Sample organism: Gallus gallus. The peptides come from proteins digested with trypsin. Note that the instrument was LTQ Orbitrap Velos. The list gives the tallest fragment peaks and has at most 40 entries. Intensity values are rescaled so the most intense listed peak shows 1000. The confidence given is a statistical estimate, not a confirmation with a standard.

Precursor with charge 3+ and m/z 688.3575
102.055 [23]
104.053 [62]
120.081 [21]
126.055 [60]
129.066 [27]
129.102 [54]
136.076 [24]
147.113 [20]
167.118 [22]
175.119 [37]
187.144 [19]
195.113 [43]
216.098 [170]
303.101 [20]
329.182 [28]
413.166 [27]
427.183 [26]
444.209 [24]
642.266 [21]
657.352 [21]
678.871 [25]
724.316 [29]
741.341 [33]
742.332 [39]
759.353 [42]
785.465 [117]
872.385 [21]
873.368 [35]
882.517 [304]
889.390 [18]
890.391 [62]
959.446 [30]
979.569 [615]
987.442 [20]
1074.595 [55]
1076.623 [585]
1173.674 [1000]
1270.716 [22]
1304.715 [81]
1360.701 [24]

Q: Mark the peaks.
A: {"175.12": "y1 +R", "785.47": "y7", "882.52": "y8 +P", "979.57": "y9 +P", "1076.62": "y10 +P", "1173.67": "y11 +P", "1304.72": "y12 +M", "216.10": "b2 +TN", "329.18": "b3 +L", "444.21": "b4 +D", "759.35": "b7 +ESV", "890.39": "b8 +M", "987.44": "b9 +P", "427.18": "b4-NH3", "741.34": "b7-H2O", "742.33": "b7-NH3", "872.39": "b8-H2O", "873.37": "b8-NH3", "959.45": "a9", "167.12": "internal-PP-CO", "195.11": "internal-PP", "102.06": "E immonium", "104.05": "M immonium"}

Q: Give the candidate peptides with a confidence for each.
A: {"TNLDESVMPPPPPQTGVKR": "99%"}

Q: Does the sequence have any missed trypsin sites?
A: Count: 1. Location: after K18.

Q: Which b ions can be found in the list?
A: b2, b3, b4, b7, b8 and b9.

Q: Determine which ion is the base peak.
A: It is y11 at m/z 1173.674: the last 11 residues (PPPPPQTGVKR), charge 1+.

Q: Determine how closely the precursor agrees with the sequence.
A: Calculated m/z: 688.3579; error: -0.5 ppm.